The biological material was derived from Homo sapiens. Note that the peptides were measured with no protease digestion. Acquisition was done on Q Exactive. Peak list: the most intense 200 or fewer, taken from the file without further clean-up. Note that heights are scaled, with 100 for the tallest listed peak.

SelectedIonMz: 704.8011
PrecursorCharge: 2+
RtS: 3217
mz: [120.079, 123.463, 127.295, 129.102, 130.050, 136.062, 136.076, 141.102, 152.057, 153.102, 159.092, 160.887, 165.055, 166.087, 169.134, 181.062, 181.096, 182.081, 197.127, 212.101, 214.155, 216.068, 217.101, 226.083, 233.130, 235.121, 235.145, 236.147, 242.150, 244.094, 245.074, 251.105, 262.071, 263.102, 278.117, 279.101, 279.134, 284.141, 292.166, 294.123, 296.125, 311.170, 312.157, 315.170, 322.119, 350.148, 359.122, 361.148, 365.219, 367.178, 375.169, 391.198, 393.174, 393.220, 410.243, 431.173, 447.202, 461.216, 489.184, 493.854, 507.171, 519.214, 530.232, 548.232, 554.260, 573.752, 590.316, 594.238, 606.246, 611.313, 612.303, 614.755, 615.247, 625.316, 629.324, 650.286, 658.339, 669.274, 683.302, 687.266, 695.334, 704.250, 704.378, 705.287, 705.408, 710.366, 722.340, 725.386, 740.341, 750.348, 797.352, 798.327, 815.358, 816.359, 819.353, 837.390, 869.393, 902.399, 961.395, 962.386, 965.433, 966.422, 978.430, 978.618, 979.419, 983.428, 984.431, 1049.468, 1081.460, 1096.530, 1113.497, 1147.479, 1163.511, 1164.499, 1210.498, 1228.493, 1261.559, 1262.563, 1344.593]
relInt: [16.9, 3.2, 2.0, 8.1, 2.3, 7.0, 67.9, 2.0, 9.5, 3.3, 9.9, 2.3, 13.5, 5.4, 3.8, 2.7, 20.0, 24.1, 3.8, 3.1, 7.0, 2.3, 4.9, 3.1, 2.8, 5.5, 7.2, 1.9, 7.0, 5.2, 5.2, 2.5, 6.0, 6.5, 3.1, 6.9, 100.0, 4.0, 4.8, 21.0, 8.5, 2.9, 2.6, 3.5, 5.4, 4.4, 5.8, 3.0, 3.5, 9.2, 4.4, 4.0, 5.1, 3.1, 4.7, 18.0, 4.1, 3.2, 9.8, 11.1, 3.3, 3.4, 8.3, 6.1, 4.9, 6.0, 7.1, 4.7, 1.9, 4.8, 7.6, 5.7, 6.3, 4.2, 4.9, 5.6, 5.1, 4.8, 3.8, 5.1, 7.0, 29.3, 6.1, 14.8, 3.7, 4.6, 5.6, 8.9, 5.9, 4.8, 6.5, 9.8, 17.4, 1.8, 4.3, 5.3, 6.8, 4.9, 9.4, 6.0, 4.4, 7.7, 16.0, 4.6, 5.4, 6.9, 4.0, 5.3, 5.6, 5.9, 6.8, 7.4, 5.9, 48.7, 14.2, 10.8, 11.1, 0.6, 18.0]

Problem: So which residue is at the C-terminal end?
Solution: Tyrosine, Y.

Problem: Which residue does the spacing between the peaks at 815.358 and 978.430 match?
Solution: Measured gap 163.072 versus residue mass 163.063: a match to tyrosine (Y).

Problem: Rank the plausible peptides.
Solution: {"M(ox)PWYKFDENY": "high, 99%"}

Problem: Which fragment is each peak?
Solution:
  120.08 F immonium
  136.08 Y immonium
  159.09 W immonium
  181.10 b2-CH4SO
  182.08 y1
  217.10 a2
  279.10 y2-NH3
  296.13 y2
  359.12 DEN internal
  367.18 b3-CH4SO
  391.20 KFD internal
  431.17 b3
  447.20 PWY internal
  548.23 b8-H2O 2+
  554.26 YKFD internal
  573.75 y8-H2O 2+
  594.24 b4
  625.32 WYKF internal
  658.34 b5-CH4SO
  687.27 y5
  722.34 b5
  797.35 y6-H2O
  798.33 y6-NH3
  815.36 y6
  816.36 y6 iso1
  837.39 PWYKFD internal
  869.39 b6
  961.40 y7-NH3
  966.42 b7-H2O
  978.43 y7
  1049.47 b8-CH4SO
  1147.48 y8-NH3
  1163.51 b9-CH4SO
  1164.50 y8
  1210.50 b9-NH3
  1261.56 y9
  1262.56 y9 iso1

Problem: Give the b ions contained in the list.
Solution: b3, b4, b5 and b6.

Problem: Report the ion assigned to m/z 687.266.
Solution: m/z 687.266 represents y5, namely the last 5 residues (FDENY), charge 1+.

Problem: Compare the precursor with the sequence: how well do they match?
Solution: The deviation from the calculated m/z of 704.7975 is +5.0 ppm.